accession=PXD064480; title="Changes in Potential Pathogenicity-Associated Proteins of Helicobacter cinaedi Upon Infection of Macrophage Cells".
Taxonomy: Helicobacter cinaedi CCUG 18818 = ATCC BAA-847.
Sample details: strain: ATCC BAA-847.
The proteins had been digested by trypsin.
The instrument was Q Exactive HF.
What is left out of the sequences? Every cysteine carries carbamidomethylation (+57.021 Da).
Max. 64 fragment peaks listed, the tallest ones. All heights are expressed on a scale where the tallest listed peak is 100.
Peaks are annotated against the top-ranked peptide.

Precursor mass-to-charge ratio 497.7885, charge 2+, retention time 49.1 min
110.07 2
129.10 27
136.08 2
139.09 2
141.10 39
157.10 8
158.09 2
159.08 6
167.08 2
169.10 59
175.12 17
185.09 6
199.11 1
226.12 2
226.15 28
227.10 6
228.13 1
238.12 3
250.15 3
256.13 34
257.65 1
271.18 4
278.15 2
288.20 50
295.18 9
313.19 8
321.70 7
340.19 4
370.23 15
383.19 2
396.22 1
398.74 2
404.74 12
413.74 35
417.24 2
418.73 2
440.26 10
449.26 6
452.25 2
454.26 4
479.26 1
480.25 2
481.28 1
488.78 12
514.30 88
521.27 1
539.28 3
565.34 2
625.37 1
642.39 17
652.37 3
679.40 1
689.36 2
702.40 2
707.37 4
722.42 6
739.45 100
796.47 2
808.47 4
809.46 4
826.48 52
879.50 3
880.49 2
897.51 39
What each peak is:
- 141.10: a2
- 157.10: int SP-CO
- 158.09: y1-NH3
- 159.08: int AS
- 167.08: int SP-H2O
- 169.10: b2
- 175.12: y1
- 185.09: int SP
- 199.11: int PE-CO
- 226.15: int PK
- 227.10: int PE
- 228.13: a3
- 238.12: b3-H2O
- 256.13: b3
- 257.65: y4^2
- 271.18: y2-NH3
- 288.20: y2
- 313.19: y5-NH3^2
- 321.70: y5^2
- 340.19: int PEL
- 370.23: y6^2
- 404.74: y7-H2O^2
- 413.74: y7^2
- 417.24: y3
- 440.26: y8-H2O^2
- 449.26: y8^2
- 452.25: int PKPE
- 481.28: b5
- 488.78: p-H2O^2
- 514.30: y4
- 565.34: int PKPEL
- 625.37: y5-NH3
- 642.39: y5
- 689.36: b7-H2O
- 707.37: b7
- 722.42: y6-NH3
- 739.45: y6
- 808.47: y7-H2O
- 809.46: y7-NH3
- 826.48: y7
- 879.50: y8-H2O
- 880.49: y8-NH3
- 897.51: y8
Sequence: PASPKPELR
Probability correct: 0.99
Molecular formula: C44H75N13O13 | Precursor error: +1.7 ppm | Matched intensity: 91% | Bonds covered: 8 of 8 | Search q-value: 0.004 | Protein's organism: Helicobacter cinaedi